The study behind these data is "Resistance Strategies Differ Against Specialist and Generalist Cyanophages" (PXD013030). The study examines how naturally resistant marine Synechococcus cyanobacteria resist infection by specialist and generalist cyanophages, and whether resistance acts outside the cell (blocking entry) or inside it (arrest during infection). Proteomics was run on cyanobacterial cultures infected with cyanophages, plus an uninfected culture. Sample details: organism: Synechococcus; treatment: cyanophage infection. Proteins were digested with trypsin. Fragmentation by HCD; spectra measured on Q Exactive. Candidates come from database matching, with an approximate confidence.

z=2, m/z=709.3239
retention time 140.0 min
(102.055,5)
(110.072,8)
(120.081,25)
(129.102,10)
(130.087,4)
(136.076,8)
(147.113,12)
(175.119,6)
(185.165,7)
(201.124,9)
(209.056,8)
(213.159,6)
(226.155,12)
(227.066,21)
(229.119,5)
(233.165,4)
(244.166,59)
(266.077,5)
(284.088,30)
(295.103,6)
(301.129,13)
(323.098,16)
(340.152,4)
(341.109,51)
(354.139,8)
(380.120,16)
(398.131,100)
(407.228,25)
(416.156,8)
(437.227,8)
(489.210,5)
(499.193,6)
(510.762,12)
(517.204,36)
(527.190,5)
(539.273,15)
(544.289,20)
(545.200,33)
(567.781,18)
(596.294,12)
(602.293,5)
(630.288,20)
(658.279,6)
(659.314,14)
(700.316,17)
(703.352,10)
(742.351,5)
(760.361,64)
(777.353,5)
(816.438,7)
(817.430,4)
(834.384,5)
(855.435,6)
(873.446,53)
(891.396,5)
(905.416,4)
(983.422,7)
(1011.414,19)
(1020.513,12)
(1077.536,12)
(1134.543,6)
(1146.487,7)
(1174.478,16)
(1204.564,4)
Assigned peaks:
ion	m/z
a1	102.055
Imm-H	110.072
Imm-F	120.081
y1-H2O	129.102
y1-NH3	130.087
Imm-Y	136.076
y1	147.113
b2-H2O	209.056
y2-H2O	226.155
b2	227.066
y2	244.166
b3-H2O	266.077
b3	284.088
int HY	301.129
b4-H2O	323.098
b4	341.109
int TDH	354.139
b5-H2O	380.120
b5	398.131
y3	407.228
int DHY	416.156
y7++	437.227
y8++	510.762
a6	517.204
b6-H2O	527.190
y9++	539.273
y4	544.289
b6	545.200
y10++	567.781
y11++	596.294
a7	630.288
b7	658.279
y5	659.314
precursor-H2O++	700.316
y6-H2O	742.351
y6	760.361
y7-H2O	855.435
y7	873.446
a10	983.422
b10	1011.414
y8	1020.513
y9	1077.536
a11	1146.487
b11	1174.478
Top candidate: EN[-17.0265]GGGFLTDHYPK
Confidence in the match: medium
Other contenders: nothing close
Measured neutral mass: 1416.633 Da